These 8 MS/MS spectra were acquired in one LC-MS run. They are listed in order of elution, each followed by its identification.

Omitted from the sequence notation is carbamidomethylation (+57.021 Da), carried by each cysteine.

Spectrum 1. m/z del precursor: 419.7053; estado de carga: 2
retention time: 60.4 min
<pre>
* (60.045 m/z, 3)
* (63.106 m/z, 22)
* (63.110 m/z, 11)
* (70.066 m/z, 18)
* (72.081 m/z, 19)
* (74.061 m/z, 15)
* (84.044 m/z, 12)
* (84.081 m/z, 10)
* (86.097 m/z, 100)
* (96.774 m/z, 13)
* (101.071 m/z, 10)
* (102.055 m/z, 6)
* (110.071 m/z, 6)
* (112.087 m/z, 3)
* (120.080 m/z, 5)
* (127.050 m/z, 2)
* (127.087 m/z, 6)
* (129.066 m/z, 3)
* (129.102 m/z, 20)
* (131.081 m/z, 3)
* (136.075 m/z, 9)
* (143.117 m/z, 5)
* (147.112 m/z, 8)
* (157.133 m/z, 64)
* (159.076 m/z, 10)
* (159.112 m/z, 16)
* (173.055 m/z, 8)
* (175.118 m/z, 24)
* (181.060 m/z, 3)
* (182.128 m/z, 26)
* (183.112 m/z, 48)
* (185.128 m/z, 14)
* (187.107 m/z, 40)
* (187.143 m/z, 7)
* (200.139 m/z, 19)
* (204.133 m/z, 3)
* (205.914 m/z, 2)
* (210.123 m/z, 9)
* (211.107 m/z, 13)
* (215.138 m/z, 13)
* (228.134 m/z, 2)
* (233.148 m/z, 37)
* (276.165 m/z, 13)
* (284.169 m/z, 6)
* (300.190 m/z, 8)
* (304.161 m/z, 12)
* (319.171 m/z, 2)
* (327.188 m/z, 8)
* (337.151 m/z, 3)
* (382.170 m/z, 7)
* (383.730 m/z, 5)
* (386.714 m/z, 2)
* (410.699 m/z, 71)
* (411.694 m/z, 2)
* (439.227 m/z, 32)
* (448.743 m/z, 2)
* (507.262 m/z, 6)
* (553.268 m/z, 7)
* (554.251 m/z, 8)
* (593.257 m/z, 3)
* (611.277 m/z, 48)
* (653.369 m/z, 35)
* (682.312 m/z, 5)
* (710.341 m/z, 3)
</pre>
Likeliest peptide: QVGDYTR, probability 0.99
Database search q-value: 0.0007
Neutral mass: 837.396 Da
Assignments: 175.118 = y1; 276.165 = y2; 439.227 = y3; 554.251 = y4; 611.277 = y5; 710.341 = y6; 228.134 = b2; 210.123 = b2-H2O; 211.107 = b2-NH3; 382.170 = b4-H2O; 101.071 = a1; 200.139 = a2; 410.699 = precursor-H2O(2+); 72.081 = immonium V; 74.061 = immonium T; 84.044 = immonium Q-NH3; 112.087 = immonium R-NH3; 136.075 = immonium Y

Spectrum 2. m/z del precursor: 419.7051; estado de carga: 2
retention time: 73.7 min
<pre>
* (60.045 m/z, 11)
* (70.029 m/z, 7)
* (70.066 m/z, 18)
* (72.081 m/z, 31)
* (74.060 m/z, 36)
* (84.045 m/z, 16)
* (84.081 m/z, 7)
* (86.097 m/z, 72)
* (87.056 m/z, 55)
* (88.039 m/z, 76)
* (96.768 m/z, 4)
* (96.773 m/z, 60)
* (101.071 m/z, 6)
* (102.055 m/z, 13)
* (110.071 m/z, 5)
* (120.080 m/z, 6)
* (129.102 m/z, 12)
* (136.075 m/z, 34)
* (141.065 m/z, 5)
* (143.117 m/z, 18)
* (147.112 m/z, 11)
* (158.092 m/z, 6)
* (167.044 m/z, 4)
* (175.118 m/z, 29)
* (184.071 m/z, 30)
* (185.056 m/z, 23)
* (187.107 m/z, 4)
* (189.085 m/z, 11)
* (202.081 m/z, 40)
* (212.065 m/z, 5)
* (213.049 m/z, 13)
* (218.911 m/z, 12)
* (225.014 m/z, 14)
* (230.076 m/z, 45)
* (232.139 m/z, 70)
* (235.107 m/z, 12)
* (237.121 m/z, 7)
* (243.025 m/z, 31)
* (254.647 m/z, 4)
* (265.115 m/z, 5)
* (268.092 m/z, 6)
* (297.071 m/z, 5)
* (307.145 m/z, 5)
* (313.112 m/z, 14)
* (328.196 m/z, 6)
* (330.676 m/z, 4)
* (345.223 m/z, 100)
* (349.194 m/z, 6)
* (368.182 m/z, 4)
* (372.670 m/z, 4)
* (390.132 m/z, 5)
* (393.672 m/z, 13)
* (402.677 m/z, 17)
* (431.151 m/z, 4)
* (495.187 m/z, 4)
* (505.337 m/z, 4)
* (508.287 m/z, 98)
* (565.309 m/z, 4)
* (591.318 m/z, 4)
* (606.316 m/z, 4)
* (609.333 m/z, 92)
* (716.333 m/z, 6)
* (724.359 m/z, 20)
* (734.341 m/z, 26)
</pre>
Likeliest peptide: NDTYLGR, probability 0.99
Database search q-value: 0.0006
Neutral mass: 837.396 Da
Assignments: 175.118 = y1; 232.139 = y2; 345.223 = y3; 508.287 = y4; 254.647 = y4(2+); 609.333 = y5; 724.359 = y6; 230.076 = b2; 158.092 = y1-NH3; 328.196 = y3-NH3; 591.318 = y5-H2O; 212.065 = b2-H2O; 213.049 = b2-NH3; 313.112 = b3-H2O; 87.056 = a1; 202.081 = a2; 237.121 = int TY-CO; 265.115 = int TY; 74.060 = immonium T; 86.097 = immonium L/I; 88.039 = immonium D; 136.075 = immonium Y

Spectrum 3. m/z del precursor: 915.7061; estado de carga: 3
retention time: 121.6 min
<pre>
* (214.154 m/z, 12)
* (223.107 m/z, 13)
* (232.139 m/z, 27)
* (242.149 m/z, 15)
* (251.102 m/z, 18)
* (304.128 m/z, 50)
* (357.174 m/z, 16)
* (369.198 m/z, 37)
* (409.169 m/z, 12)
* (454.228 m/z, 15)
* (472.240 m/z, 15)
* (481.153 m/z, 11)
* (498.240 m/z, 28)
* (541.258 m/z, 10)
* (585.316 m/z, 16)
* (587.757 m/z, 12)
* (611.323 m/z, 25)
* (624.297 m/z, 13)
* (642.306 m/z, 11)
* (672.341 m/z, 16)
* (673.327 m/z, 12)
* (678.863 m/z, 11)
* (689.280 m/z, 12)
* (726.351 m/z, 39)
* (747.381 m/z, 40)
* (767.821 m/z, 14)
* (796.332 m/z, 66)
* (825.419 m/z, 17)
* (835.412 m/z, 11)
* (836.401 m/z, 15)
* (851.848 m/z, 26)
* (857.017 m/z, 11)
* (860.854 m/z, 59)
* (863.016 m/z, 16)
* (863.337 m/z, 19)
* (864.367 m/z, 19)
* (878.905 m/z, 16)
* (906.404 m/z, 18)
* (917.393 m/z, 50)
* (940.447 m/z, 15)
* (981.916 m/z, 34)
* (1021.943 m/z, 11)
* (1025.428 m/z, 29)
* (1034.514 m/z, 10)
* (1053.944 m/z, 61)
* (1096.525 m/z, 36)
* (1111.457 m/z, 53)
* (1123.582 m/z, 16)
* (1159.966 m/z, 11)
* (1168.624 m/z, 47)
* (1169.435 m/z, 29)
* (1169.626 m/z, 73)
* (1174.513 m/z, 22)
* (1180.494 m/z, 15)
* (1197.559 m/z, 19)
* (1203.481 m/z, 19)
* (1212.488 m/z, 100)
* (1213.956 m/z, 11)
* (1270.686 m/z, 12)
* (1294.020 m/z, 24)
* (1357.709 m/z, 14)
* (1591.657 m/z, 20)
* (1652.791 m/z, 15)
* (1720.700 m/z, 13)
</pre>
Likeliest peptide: GTYSDDGSEIEGGSSESM(ox)DVDLEHGR, probability 0.99
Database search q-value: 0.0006
Neutral mass: 2744.096 Da
Assignments: 232.139 = y2; 369.198 = y3; 498.240 = y4; 611.323 = y5; 726.351 = y6; 825.419 = y7; 940.447 = y8; 1174.513 = y10; 587.757 = y10(2+); 767.821 = y14(2+); 1591.657 = y15; 796.332 = y15(2+); 1720.700 = y16; 860.854 = y16(2+); 917.393 = y17(2+); 981.916 = y18(2+); 1025.428 = y19(2+); 1053.944 = y20(2+); 1111.457 = y21(2+); 1212.488 = y23(2+); 1294.020 = y24(2+); 863.016 = y24(3+); 409.169 = b4; 851.848 = y16-H2O(2+); 1021.943 = y20-CH4SO(2+); 1159.966 = y22-H2O(2+); 1180.494 = y23-CH4SO(2+); 1203.481 = y23-H2O(2+); 304.128 = b3-H2O; 223.107 = int YS-CO; 251.102 = int YS; 357.174 = int IEGG; 481.153 = int YSDD

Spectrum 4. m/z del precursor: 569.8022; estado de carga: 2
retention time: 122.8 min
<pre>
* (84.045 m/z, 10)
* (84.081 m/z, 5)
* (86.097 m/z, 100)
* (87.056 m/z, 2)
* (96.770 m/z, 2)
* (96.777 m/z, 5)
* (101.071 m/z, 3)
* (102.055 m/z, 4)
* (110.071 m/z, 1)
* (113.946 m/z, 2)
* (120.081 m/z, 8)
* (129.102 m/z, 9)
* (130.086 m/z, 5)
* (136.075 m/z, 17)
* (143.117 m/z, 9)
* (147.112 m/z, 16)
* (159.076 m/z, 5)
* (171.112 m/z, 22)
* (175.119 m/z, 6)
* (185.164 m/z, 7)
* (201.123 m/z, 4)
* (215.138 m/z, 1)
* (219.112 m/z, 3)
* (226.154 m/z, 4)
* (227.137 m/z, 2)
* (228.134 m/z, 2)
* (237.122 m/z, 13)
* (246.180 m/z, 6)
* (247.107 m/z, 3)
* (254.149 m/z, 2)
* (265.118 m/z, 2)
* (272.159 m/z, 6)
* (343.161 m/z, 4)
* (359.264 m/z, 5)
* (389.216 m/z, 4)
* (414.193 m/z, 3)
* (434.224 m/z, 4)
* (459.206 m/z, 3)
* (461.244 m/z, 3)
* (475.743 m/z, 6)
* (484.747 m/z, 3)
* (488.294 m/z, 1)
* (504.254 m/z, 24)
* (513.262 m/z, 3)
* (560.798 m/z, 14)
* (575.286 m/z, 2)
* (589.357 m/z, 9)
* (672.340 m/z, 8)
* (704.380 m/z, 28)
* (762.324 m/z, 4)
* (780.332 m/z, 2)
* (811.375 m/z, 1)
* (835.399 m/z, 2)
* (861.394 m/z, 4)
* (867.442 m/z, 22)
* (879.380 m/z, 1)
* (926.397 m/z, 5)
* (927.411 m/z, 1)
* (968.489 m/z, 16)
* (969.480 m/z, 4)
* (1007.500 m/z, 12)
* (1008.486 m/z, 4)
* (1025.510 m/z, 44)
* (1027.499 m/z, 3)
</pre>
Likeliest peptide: IGTYDTELVK, probability 0.99
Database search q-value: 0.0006
Neutral mass: 1137.590 Da
Assignments: 147.112 = y1; 246.180 = y2; 359.264 = y3; 589.357 = y5; 704.380 = y6; 867.442 = y7; 434.224 = y7(2+); 968.489 = y8; 484.747 = y8(2+); 1025.510 = y9; 513.262 = y9(2+); 171.112 = b2; 272.159 = b3; 780.332 = b7; 129.102 = y1-H2O; 130.086 = y1-NH3; 475.743 = y8-H2O(2+); 1007.500 = y9-H2O; 1008.486 = y9-NH3; 504.254 = y9-H2O(2+); 254.149 = b3-H2O; 762.324 = b7-H2O; 143.117 = a2; 560.798 = precursor-H2O(2+); 159.076 = int GT; 237.122 = int TY-CO; 247.107 = int TY-H2O; 265.118 = int TY; 459.206 = int DTEL; 84.045 = immonium E-H2O; 84.081 = immonium K-NH3; 86.097 = immonium L/I; 102.055 = immonium E; 136.075 = immonium Y

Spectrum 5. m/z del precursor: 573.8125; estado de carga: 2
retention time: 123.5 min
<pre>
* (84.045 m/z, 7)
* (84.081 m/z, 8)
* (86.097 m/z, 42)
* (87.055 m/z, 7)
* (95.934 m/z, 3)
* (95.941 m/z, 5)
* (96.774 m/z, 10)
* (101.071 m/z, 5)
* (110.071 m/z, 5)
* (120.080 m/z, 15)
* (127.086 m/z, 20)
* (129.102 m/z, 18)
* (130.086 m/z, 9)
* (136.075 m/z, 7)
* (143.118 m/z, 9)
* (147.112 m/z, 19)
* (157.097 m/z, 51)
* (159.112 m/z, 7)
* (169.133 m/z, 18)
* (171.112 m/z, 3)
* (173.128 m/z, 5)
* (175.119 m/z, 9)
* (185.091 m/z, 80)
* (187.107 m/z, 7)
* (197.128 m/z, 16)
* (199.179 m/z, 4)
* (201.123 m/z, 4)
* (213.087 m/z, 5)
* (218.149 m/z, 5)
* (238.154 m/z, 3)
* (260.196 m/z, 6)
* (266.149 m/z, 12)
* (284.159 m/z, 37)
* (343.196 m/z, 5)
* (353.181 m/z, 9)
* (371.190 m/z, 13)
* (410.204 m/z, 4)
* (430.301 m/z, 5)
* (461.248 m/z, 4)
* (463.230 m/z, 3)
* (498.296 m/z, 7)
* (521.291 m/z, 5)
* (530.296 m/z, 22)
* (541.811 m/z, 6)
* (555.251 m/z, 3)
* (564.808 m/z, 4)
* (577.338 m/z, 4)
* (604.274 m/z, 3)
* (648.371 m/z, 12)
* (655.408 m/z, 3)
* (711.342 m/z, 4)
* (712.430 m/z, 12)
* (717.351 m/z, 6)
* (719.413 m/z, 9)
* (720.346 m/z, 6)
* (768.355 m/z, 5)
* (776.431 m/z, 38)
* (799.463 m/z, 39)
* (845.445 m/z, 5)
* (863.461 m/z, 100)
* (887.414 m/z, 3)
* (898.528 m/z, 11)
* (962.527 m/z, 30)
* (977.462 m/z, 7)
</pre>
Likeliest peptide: SPVSGAAM(ox)GLIK, probability 0.99
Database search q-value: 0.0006
Neutral mass: 1145.610 Da
Assignments: 147.112 = y1; 260.196 = y2; 430.301 = y4; 577.338 = y5; 648.371 = y6; 719.413 = y7; 776.431 = y8; 863.461 = y9; 962.527 = y10; 530.296 = y11(2+); 185.091 = b2; 284.159 = b3; 371.190 = b4; 129.102 = y1-H2O; 130.086 = y1-NH3; 655.408 = y7-CH4SO; 712.430 = y8-CH4SO; 799.463 = y9-CH4SO; 845.445 = y9-H2O; 898.528 = y10-CH4SO; 498.296 = y11-CH4SO(2+); 521.291 = y11-H2O(2+); 266.149 = b3-H2O; 353.181 = b4-H2O; 410.204 = b5-H2O; 157.097 = a2; 343.196 = a4; 541.811 = precursor-CH4SO(2+); 564.808 = precursor-H2O(2+); 143.118 = int GL-CO; 159.112 = int VS-CO; 169.133 = int PV-CO; 171.112 = int GL; 187.107 = int VS; 197.128 = int PV; 84.081 = immonium K-NH3; 86.097 = immonium L/I

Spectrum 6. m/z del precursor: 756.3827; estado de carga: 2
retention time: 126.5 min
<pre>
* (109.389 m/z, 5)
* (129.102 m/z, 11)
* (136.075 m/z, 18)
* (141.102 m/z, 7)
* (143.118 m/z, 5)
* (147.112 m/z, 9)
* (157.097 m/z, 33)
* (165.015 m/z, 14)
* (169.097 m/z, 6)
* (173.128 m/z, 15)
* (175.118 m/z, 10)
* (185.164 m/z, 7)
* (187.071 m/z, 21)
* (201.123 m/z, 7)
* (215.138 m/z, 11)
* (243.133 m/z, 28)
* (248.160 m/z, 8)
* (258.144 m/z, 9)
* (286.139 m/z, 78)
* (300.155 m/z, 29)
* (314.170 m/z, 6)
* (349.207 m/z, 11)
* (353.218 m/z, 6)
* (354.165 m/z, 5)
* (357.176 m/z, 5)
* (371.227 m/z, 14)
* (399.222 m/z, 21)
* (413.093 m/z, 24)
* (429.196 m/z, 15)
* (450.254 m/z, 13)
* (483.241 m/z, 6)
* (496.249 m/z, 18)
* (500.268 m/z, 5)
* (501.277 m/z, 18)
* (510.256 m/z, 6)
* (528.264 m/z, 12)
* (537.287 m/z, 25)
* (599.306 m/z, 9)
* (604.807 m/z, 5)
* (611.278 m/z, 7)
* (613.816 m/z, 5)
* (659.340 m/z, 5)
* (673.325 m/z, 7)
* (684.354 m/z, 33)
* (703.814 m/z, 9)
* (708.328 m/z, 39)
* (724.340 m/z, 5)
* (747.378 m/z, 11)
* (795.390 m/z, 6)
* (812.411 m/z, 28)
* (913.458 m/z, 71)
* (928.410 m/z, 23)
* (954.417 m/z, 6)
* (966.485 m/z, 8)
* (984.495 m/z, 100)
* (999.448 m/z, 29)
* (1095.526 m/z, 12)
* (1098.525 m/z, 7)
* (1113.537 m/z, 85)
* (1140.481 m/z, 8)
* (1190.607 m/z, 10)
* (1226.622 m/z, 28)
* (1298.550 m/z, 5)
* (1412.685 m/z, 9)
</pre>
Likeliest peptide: VGELEATQFSTTTK, probability 0.99
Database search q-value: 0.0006
Neutral mass: 1510.751 Da
Assignments: 147.112 = y1; 248.160 = y2; 349.207 = y3; 450.254 = y4; 537.287 = y5; 684.354 = y6; 812.411 = y7; 913.458 = y8; 984.495 = y9; 1113.537 = y10; 1226.622 = y11; 613.816 = y11(2+); 1412.685 = y13; 157.097 = b2; 286.139 = b3; 399.222 = b4; 528.264 = b5; 599.306 = b6; 795.390 = y7-NH3; 966.485 = y9-H2O; 1095.526 = y10-H2O; 604.807 = y11-H2O(2+); 510.256 = b5-H2O; 129.102 = a2; 258.144 = a3; 371.227 = a4; 500.268 = a5; 747.378 = precursor-H2O(2+); 187.071 = int GE; 215.138 = int EL-CO; 243.133 = int EL; 300.155 = int GEL; 314.170 = int LEA; 429.196 = int GELE

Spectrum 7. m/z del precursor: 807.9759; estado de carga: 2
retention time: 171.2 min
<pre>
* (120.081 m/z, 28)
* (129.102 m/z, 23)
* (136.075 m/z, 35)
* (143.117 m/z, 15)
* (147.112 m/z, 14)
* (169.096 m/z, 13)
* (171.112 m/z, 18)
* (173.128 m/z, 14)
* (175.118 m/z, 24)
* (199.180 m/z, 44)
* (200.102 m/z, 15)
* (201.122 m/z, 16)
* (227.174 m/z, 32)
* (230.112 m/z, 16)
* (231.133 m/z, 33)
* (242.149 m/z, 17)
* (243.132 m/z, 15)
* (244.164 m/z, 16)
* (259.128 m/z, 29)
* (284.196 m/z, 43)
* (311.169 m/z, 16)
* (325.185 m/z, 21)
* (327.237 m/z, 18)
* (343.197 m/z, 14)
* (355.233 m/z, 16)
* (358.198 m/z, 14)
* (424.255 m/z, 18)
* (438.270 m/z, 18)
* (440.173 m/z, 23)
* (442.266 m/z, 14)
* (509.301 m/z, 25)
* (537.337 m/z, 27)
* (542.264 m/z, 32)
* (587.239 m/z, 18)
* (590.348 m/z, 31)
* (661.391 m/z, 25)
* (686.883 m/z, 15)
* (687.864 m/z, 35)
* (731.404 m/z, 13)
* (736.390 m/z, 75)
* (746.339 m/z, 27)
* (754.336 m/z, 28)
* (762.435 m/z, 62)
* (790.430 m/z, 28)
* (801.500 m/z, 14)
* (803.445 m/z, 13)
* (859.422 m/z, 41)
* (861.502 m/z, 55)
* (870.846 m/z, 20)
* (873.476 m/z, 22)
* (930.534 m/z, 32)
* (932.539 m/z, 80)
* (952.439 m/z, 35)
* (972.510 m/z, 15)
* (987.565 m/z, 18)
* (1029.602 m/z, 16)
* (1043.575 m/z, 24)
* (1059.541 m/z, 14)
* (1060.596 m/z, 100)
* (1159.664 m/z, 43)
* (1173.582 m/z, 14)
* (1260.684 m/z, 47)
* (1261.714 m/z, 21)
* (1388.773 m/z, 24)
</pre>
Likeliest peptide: LLGATVQAVTAGTATLK, probability 0.99
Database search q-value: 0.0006
Neutral mass: 1613.937 Da
Assignments: 147.112 = y1; 590.348 = y6; 661.391 = y7; 762.435 = y8; 861.502 = y9; 932.539 = y10; 1060.596 = y11; 1159.664 = y12; 1388.773 = y15; 227.174 = b2; 284.196 = b3; 355.233 = b4; 129.102 = y1-H2O; 1043.575 = y11-NH3; 438.270 = b5-H2O; 537.337 = b6-H2O; 199.180 = a2; 327.237 = a4; 230.112 = int GAT; 242.149 = int LGA; 343.197 = int LGAT

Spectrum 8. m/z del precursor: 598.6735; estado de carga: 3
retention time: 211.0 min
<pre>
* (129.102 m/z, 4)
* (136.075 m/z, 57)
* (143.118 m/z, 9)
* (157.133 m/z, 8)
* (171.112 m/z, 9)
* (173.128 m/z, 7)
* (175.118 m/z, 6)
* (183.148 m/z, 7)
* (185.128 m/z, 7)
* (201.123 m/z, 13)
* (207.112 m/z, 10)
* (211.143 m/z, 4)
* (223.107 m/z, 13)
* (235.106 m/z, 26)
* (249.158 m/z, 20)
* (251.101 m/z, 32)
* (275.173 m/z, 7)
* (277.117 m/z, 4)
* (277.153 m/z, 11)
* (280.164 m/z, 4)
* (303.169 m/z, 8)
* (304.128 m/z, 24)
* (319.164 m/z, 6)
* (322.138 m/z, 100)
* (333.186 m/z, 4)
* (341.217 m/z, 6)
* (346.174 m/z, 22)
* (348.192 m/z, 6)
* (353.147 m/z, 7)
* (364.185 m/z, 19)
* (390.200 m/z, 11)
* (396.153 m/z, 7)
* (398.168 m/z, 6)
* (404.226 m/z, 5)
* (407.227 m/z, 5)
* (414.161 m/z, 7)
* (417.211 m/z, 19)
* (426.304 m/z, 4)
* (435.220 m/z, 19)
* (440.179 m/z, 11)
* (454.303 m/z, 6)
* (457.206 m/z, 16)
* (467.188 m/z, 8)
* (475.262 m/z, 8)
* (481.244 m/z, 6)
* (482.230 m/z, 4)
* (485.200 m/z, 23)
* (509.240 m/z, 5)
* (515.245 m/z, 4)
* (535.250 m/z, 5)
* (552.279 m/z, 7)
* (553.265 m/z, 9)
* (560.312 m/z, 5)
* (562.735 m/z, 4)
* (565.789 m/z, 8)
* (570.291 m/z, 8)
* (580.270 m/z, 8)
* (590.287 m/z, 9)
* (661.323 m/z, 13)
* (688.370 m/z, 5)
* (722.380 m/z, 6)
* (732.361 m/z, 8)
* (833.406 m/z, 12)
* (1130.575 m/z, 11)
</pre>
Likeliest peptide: AVLGLPIPSITAADAAASR, probability 0.99
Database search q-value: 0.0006
Neutral mass: 1792.999 Da
Assignments: 175.118 = y1; 333.186 = y3; 404.226 = y4; 475.262 = y5; 590.287 = y6; 661.323 = y7; 732.361 = y8; 833.406 = y9; 417.211 = y9(2+); 1130.575 = y12; 565.789 = y12(2+); 171.112 = b2; 341.217 = b4; 454.303 = b5; 143.118 = a2; 426.304 = a5

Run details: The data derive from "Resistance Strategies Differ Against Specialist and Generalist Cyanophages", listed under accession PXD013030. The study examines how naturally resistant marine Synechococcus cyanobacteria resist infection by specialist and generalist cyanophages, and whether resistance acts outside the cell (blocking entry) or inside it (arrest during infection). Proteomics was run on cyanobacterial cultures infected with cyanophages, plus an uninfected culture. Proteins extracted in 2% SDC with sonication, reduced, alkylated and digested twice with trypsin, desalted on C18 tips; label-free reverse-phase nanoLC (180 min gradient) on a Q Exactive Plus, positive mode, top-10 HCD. Conditions of this sample: organism: Synechococcus; treatment: cyanophage infection. The proteins underwent trypsin digestion. For these spectra the fragmentation method was HCD.